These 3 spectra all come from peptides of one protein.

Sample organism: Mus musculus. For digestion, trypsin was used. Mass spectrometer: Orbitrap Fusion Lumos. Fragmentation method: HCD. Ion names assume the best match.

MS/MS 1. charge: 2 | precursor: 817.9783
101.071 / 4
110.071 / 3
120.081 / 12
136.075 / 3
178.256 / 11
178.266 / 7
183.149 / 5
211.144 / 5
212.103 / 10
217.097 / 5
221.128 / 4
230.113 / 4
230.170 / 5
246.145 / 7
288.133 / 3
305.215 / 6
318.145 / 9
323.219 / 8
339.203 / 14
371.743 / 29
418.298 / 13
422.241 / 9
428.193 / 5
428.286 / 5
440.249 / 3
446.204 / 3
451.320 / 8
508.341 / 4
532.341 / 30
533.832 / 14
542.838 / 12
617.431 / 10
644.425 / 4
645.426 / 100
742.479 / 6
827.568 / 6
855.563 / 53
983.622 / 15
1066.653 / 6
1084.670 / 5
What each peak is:
ion	m/z
y2	246.145
b1	418.298
b2	532.341
b3	645.426
b4	742.479
b5	855.563
b6	983.622
b7	1084.670
b7-H2O	1066.653
a3	617.431
a5	827.568
int. LP-CO	183.149
int. LP	211.144
int. QT-H2O	212.103
int. QT	230.113
int. PIQ	339.203
int. PIQT	440.249
immonium Q	101.071
immonium F	120.081
tag ion	305.215
ID: (tmtpro)-INLPIQTFSALN
Match probability: 99%
Other possibilities: none

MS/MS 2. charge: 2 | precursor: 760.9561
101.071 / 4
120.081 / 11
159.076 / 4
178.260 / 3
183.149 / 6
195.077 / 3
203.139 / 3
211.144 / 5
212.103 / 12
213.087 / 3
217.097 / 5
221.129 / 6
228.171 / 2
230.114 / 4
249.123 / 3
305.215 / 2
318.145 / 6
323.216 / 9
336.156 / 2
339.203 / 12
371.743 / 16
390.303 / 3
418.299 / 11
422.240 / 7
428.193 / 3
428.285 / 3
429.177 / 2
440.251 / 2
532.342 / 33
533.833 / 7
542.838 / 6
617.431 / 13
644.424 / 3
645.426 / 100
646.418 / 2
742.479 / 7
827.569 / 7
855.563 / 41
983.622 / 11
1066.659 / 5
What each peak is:
ion	m/z
y2	203.139
b1	418.299
b2	532.342
b3	645.426
b4	742.479
b5	855.563
b6	983.622
b7-H2O	1066.659
a1	390.303
a3	617.431
a5	827.569
int. SA	159.076
int. LP-CO	183.149
int. LP	211.144
int. QT-H2O	212.103
int. TF-CO	221.129
int. QT	230.114
int. TF	249.123
int. TFS-H2O	318.145
int. TFS	336.156
int. PIQ	339.203
int. PIQT	440.251
immonium Q	101.071
immonium F	120.081
tag ion	305.215
ID: (tmtpro)-INLPIQTFSAL
Match probability: 99%
Other possibilities: none

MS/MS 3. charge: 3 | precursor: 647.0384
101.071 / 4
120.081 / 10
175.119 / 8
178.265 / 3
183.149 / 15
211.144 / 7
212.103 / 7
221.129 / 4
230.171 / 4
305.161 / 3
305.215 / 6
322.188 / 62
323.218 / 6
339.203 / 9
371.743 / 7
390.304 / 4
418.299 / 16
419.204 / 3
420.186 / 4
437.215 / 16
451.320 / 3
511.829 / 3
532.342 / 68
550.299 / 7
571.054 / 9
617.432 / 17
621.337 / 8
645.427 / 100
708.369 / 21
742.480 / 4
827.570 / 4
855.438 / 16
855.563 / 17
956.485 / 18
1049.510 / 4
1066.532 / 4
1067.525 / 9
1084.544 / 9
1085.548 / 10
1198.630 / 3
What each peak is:
ion	m/z
y1	175.119
y2	322.188
y3	437.215
y4	550.299
y5	621.337
y6	708.369
y7	855.438
y8	956.485
y9	1084.544
b1	418.299
b2	532.342
b3	645.427
b4	742.480
b5	855.563
y2-NH3	305.161
y3-H2O	419.204
y3-NH3	420.186
y9-H2O	1066.532
y9-NH3	1067.525
a1	390.304
a3	617.432
a5	827.570
int. LP-CO	183.149
int. LP	211.144
int. PIQ	339.203
immonium Q	101.071
immonium F	120.081
tag ion	305.215
y9 M+1	1085.548
ID: (tmtpro)-INLPIQTFSALN(deam)FR
Match probability: 99%
Other possibilities: none

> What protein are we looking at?
Desmin (Des, P31001).

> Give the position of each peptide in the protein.
INLPIQTFSAL (415-425), INLPIQTFSALN (415-426), INLPIQTFSALNFR (415-428).

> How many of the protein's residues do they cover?
3%, that is 14 of 469 residues.